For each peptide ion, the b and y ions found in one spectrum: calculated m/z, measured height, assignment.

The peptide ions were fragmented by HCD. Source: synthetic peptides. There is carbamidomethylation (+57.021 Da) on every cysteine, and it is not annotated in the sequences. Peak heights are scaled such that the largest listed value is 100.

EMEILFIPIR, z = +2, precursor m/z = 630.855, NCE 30
175.119 9 y1
261.090 19 b2
288.203 2 y2
385.256 49 y3
390.133 35 b3
498.340 34 y4
503.217 11 b4
616.301 3 b5
645.408 100 y5
758.492 99 y6
763.370 3 b6
871.576 37 y7
1000.619 32 y8

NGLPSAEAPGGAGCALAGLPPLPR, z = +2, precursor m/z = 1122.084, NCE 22
172.072 3 b2
272.172 12 y2
285.156 14 b3
482.309 2 y4
540.278 3 b6
579.361 74 y5
669.320 8 b7
740.357 28 b8
749.467 8 y7
752.409 4 y16^2
787.927 3 y17^2
820.504 6 y8
933.588 2 y9
980.009 100 y21^2
1004.625 2 y10
1022.490 4 b12
1036.552 6 y22^2
1065.062 2 y23^2
1221.677 8 y12
1239.542 2 b14
1349.736 2 y14
1423.663 3 b16
1494.701 3 b17
1503.810 61 y16
1551.722 2 b18
1574.847 13 y17
1664.806 28 b19
1703.890 9 y18
1959.012 11 y21
1971.996 4 b22

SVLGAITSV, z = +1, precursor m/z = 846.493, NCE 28
187.108 11 b2
205.118 8 y2
300.192 8 b3
306.166 19 y3
357.213 14 b4
419.250 12 y4
428.250 100 b5
490.287 3 y5
541.334 33 b6
547.309 7 y6
642.382 26 b7
660.393 18 y7
729.414 5 b8

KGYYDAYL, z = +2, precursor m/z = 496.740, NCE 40
132.102 100 y1
186.124 5 b2
295.165 18 y2
349.187 24 b3
512.250 41 b4
627.277 38 b5
698.314 39 b6
861.378 4 b7

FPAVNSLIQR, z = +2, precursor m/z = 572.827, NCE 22
175.119 5 y1
245.128 19 b2
303.178 5 y2
316.166 15 b3
415.234 19 b4
416.262 7 y3
450.767 4 y8^2
499.293 100 y9^2
529.277 5 b5
529.346 4 y4
616.378 9 y5
729.393 2 b7
730.421 39 y6
829.489 17 y7
842.477 2 b8
900.526 34 y8
997.579 5 y9

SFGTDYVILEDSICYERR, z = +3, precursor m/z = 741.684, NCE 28
175.119 2 y1
235.108 17 b2
292.129 5 b3
331.220 1 y2
393.177 1 b4
492.240 5 y7^2
549.753 2 y8^2
614.275 3 y9^2
670.817 7 y10^2
727.359 19 y11^2
776.893 17 y12^2
858.425 22 y13^2
915.938 23 y14^2
966.462 14 y15^2
983.473 4 y7
994.973 100 y16^2
1068.507 1 y17^2

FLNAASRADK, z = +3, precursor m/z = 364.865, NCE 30
147.113 34 y1
261.160 14 b2
262.140 5 y2
324.177 20 y6^2
333.177 3 y3
359.696 49 y7^2
416.717 45 y8^2
473.259 15 y9^2
489.278 5 y4
576.310 50 y5
647.347 100 y6
718.384 62 y7
832.427 17 y8

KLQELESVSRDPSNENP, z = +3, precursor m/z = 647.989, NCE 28
116.071 100 y1
230.114 14 y2
499.287 5 b4
585.828 10 b10^2
643.341 19 b11^2
735.383 24 b13^2
741.414 10 b6
792.405 43 b14^2
828.446 10 b7
856.926 100 b15^2
913.948 95 b16^2

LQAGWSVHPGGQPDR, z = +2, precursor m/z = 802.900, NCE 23
682.329 50 y13^2
726.353 100 y7
863.412 50 y8
879.447 75 b8